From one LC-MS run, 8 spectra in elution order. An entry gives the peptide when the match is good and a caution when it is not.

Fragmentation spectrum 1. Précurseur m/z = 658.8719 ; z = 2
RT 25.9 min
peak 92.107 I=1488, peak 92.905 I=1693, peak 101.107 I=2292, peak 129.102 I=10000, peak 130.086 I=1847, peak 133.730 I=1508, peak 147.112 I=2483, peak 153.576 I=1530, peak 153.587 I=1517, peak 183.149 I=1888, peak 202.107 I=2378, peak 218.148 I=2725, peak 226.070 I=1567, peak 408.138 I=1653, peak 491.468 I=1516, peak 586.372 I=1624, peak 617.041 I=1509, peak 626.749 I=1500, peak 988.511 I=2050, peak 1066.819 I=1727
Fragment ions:
a1+: 101.107
y1-H2O+: 129.102
y1-NH3+: 130.086
y1+: 147.112
y2+: 218.148
y9+: 988.511
Candidate: KTVAESEQLLAK, probability 90%
Formula: C57H101N15O20; Monoisotopic mass: 1315.7347 Da; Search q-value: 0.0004; Organism: Nitrospira moscoviensis

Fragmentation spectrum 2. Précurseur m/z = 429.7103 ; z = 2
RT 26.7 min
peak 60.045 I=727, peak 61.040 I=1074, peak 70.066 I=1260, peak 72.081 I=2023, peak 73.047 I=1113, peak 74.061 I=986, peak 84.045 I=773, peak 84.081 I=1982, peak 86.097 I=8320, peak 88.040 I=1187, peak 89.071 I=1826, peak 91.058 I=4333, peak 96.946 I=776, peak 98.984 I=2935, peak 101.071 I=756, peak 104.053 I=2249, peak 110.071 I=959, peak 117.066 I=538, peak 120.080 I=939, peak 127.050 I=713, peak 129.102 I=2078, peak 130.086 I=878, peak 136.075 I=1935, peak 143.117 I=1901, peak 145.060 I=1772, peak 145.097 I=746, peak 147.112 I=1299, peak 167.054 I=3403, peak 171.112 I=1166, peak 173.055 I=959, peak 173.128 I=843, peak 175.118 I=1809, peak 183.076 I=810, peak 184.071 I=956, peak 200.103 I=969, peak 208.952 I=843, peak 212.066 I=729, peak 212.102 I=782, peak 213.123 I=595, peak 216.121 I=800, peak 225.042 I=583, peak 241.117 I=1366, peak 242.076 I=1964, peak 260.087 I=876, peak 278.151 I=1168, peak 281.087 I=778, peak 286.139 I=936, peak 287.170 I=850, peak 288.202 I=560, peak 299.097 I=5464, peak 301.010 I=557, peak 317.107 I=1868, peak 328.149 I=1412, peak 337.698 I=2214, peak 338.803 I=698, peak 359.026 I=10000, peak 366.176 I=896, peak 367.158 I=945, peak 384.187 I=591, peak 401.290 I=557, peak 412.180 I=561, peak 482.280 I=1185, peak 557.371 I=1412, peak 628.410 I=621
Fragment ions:
imm. Q-NH3: 84.045
imm. K-NH3: 84.081
imm. Q: 101.071
imm. M: 104.053
imm. F: 120.080
y1-H2O+: 129.102
y1-NH3+: 130.086
imm. Y: 136.075
y1+: 147.112
b2-NH3+: 183.076
b2+: 200.103
y2+: 278.151
Candidate: AQAFYMK, probability 85%; or none of these, probability 15%
Formula: C40H59N9O10S; Monoisotopic mass: 857.4106 Da; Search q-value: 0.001; Organism: Nitrospira moscoviensis

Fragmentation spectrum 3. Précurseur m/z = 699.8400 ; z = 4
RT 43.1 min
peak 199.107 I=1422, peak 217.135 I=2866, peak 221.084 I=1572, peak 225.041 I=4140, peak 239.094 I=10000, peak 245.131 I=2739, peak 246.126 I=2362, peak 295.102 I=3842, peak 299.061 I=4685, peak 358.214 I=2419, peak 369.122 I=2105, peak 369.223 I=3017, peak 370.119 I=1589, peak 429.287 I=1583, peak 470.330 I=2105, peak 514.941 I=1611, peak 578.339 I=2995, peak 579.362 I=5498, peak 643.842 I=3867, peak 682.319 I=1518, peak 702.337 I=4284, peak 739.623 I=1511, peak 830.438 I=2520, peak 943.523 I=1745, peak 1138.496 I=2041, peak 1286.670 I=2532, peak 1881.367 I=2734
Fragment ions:
b2+: 199.107
y3+: 369.223
y5+: 579.362
y12++: 643.842
b10+: 1138.496
y12+: 1286.670
Candidate: TPPDREEPSEVDGTPVSASHEPLPPR, probability 60%; or none of these, probability 40%

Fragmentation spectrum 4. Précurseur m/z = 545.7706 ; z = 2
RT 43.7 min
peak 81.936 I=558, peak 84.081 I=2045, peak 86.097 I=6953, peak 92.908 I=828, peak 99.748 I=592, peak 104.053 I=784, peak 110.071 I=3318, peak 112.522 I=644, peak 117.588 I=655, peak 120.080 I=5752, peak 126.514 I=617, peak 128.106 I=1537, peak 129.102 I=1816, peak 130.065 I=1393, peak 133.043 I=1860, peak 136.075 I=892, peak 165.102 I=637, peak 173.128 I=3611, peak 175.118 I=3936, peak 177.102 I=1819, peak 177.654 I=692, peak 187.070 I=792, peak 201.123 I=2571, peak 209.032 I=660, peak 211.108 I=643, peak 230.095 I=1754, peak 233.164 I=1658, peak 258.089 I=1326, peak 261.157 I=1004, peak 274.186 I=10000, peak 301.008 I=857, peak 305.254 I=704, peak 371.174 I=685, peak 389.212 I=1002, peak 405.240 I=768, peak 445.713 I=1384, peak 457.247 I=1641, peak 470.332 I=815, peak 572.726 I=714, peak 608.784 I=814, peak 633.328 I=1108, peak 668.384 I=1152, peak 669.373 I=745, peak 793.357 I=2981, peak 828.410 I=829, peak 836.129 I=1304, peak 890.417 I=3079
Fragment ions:
imm. L/I: 86.097
imm. M: 104.053
imm. C(cam): 133.043
a2+: 173.128
y1+: 175.118
b2+: 201.123
int. PC(cam)-CO: 230.095
int. PC(cam): 258.089
y2+: 274.186
y3+: 389.212
y7++: 445.713
y6+: 793.357
y7+: 890.417
Candidate: VTPC(cam)MLDVR, probability 99%
Formula: C45H79N13O14S2; Monoisotopic mass: 1089.5311 Da; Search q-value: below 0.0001; Organism: Nitrospira moscoviensis

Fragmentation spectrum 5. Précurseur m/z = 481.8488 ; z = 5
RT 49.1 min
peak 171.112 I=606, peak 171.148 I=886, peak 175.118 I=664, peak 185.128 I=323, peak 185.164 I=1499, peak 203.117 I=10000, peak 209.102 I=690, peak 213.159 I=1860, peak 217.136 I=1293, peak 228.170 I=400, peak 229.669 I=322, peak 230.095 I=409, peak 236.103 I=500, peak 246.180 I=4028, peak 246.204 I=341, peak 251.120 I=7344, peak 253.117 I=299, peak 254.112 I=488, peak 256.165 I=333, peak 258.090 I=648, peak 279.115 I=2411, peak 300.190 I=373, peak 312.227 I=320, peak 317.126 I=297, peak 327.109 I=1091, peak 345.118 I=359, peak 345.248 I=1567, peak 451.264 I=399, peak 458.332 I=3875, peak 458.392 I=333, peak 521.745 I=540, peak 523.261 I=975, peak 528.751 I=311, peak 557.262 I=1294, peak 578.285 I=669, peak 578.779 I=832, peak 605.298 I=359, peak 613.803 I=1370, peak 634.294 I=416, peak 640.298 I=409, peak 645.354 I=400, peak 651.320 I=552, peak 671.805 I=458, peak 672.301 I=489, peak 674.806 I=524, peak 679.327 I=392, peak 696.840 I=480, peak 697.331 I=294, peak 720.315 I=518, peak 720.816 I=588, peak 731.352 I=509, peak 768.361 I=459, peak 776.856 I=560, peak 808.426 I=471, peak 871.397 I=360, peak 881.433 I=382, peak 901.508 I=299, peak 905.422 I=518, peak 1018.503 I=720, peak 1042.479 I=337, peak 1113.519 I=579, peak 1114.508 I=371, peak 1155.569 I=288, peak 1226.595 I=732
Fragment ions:
y2-H2O+: 228.170
y4++: 229.669
y2+: 246.180
a2+: 251.120
b2+: 279.115
int. SVL: 300.190
int. VLV: 312.227
y3+: 345.248
y8++: 451.264
y4+: 458.332
b12-NH3++: 640.298
y8+: 901.508
Candidate: FMLGSTSNHAIHHAPC(cam)SVLVVK, probability 60%; or none of these, probability 40%

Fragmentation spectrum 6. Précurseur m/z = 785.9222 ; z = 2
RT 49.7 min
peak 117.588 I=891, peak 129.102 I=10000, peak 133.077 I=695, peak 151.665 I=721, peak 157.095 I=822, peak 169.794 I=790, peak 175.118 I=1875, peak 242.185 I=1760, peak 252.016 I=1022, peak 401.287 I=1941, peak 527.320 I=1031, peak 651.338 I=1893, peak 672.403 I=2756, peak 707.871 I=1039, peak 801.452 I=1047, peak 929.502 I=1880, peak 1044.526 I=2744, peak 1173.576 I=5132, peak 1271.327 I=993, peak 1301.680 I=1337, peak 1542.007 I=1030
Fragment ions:
a2+: 129.102
b2+: 157.095
y1+: 175.118
a3+: 242.185
y3+: 401.287
b5+: 527.320
y11++: 651.338
y6+: 672.403
y12++: 707.871
y7+: 801.452
y8+: 929.502
y9+: 1044.526
y10+: 1173.576
y11+: 1301.680
Candidate: GVLKEDQEGVDILR, probability 99%
Formula: C67H115N19O24; Monoisotopic mass: 1569.8362 Da; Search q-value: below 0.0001; Organism: Nitrospira moscoviensis

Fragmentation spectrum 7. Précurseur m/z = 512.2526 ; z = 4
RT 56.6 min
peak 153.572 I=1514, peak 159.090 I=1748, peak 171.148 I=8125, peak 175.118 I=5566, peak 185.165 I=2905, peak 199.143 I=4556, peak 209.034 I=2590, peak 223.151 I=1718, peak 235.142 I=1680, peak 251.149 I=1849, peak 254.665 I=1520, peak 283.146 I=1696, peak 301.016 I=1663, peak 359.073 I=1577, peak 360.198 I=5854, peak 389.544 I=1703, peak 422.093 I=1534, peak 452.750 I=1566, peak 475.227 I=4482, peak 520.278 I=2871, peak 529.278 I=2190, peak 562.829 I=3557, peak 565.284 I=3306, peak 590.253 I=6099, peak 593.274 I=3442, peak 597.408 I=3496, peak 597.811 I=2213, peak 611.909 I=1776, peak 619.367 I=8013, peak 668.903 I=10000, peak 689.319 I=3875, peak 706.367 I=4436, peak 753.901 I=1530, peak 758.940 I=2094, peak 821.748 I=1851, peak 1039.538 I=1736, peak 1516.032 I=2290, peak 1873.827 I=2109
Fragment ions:
imm. W: 159.090
y1+: 175.118
y3+: 360.198
y4+: 475.227
b8-H2O++: 520.278
b8++: 529.278
a4+: 565.284
y5+: 590.253
b4+: 593.274
b9++: 597.811
y6+: 689.319
b5+: 706.367
b8-H2O+: 1039.538
Candidate: RSWYLHLTHYVDDQGR, probability 99%
Formula: C92H132N28O26; Monoisotopic mass: 2044.9868 Da; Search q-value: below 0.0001; Organism: Nitrospira moscoviensis

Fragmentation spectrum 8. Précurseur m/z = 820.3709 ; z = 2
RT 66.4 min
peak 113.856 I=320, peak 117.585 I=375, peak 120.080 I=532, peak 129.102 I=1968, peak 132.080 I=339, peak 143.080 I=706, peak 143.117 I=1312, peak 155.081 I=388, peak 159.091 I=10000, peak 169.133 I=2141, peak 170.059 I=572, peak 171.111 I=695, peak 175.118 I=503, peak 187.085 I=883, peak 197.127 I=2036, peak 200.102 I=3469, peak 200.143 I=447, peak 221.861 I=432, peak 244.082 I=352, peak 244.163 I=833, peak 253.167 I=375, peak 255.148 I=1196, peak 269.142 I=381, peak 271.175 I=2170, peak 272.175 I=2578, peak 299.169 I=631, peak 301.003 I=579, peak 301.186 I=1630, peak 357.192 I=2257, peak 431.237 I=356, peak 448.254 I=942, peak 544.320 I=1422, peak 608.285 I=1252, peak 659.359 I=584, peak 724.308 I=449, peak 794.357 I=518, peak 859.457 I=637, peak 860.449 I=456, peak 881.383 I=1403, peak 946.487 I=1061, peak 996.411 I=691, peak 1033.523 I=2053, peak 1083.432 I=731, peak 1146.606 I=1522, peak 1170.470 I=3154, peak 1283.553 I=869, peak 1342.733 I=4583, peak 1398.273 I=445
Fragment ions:
imm. F: 120.080
y1-H2O+: 129.102
a2+: 143.117
int. GP: 155.081
imm. W: 159.091
b2+: 171.111
y2+: 244.163
y3+: 301.186
b3+: 357.192
y4-NH3+: 431.237
y4+: 448.254
y5+: 608.285
y7+: 794.357
y8+: 881.383
y9+: 996.411
y10+: 1083.432
y11+: 1170.470
y12+: 1283.553
Candidate: AVWLSSDSADC(cam)FGPK, probability 99%
Formula: C72H106N18O24S; Monoisotopic mass: 1638.7348 Da; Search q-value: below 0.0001; Organism: Nitrospira moscoviensis
Likely also present: AAGVPVLSSTVDIANAR [z=2] - b2+ 143.080, y1+ 175.118, b3+ 200.102, b4+ 299.169, y5+ 544.320, y8+ 859.457, y9+ 946.487, y10+ 1033.523, y11+ 1146.606, y13+ 1342.733

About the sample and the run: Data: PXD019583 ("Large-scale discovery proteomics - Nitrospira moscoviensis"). The sample analysed here came from Nitrospira moscoviensis. Experimental condition: run type: fraction series; strain: M-1; genome: NZ_CP011801.1; material: cells; medium: NOB mineral salts medium with nitrite; setting: membrane bioreactor, steady state; extract: soluble protein fraction, high pH reversed-phase fractionated; fraction: high pH fraction 8. Enzyme used for proteolysis: trypsin. The instrument was Q Exactive.